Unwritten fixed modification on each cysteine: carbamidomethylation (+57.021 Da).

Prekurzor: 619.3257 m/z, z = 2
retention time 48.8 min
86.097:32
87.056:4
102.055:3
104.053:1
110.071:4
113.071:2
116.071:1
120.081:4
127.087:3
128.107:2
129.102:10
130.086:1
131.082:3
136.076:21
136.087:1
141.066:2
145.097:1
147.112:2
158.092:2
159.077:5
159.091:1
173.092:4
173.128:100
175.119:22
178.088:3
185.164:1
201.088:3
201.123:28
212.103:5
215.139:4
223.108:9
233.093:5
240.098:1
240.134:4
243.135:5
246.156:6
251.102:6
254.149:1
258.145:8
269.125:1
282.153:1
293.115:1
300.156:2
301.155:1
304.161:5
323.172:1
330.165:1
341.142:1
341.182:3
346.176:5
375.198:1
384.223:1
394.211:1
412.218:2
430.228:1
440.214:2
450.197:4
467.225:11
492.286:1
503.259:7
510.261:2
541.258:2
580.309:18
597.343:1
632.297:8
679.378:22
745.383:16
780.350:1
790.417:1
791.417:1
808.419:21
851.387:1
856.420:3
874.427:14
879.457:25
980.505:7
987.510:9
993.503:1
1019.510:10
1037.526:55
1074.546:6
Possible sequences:
- SLGTAEVIYER	secure, 99%
Chemical formula: C54H88N14O19
Bonds covered: 9 of 10
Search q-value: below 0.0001
Protein: RRM domain-containing protein (DPMN_034332, A0A9D4RKU4)
Residues: 47-57
Observed mass: 1236.637 Da
Order taken from the database: S1-L2
Assignments:
86.097,immonium L/I
102.055,immonium E
131.082,int(GT-CO)
136.076,immonium Y
141.066,int(GT-H2O)
145.097,int(TA-CO)
158.092,y1-NH3
159.077,int(GT)
173.092,int(TA)
173.128,a2
175.119,y1
201.088,int(AE)
201.123,b2
240.134,b3-H2O
258.145,b3
293.115,int(YE)
300.156,int(AEV)
304.161,y2
341.182,b4-H2O
412.218,b5-H2O
430.228,b5
450.197,y3-NH3
467.225,y3
510.261,y9-H2O(2+)
541.258,b6-H2O
580.309,y4
679.378,y5
790.417,y6-H2O
808.419,y6
879.457,y7
980.505,y8
1019.510,y9-H2O
1037.526,y9
Probable second peptide in the scan: YSLELEQEAR (2+, m/z 619.31): y2 246.156, b2 251.102, y3 375.198, y4 503.259, y5 632.297, y6 745.383, y7 874.427, y8 987.510, y9 1074.546

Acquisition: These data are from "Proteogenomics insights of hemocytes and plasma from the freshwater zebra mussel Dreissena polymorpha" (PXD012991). Derived from Dreissena polymorpha. Proteins were subjected to digestion with trypsin. Source instrument: Q Exactive.